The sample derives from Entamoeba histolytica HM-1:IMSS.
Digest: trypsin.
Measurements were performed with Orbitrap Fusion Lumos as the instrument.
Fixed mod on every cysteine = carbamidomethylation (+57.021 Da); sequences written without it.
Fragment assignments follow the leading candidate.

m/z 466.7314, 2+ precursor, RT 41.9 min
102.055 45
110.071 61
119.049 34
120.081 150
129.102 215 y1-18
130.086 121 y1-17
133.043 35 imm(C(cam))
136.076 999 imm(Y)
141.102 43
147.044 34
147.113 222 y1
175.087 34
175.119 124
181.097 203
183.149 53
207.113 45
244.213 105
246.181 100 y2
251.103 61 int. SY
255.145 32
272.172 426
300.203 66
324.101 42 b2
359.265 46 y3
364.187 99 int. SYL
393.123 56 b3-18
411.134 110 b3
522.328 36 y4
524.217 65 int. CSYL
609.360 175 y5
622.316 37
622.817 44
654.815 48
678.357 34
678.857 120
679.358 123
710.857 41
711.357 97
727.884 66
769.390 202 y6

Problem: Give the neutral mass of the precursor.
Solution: From (m/z − 1.00728) × 2 we get 931.448 Da.

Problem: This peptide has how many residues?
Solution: Residues: 7.

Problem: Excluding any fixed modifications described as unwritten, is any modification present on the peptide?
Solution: No reportable modification.

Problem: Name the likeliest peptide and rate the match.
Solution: YCSYLVK
Confidence: 0.99

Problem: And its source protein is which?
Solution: p-glycoprotein 6, putative (EHI_050640, B1N2J5), residues 211 to 217.